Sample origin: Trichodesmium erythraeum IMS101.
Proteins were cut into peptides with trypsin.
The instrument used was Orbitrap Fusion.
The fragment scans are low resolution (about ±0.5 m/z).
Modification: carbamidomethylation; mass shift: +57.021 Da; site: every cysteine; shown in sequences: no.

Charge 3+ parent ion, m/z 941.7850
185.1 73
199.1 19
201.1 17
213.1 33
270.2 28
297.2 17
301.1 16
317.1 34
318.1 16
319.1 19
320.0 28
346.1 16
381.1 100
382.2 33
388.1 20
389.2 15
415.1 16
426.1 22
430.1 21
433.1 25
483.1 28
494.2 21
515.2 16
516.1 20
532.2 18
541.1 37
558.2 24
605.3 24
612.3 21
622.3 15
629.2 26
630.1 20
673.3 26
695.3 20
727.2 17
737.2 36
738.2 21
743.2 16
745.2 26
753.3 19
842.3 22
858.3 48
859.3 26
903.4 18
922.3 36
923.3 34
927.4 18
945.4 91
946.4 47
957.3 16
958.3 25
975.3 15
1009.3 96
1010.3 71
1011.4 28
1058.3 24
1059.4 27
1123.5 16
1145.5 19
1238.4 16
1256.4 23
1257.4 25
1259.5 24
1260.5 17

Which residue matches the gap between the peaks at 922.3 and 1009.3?
A gap of 87.0 fits serine (S), residue mass 87.0.

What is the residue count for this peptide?
Peptide length = 25 residues.

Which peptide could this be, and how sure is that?
VIGFDYFDTESLLNSLSGQDQISM[Oxidation]K
Probability: 0.99

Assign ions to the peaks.
a2 185.1
b2 213.1
b3 270.2
y3 381.1
y3 iso1 382.2
y7++ 433.1
y4 494.2
b5 532.2
y5-NH3 or y11++ 605.3
y5 622.3
b6 695.3
y6 737.2
y6 iso1 738.2
b7 842.3
y8 922.3
b8 957.3
y9 1009.3
y9 iso1 1010.3
b9 1058.3
b11-H2O or b23-H2O++ 1256.4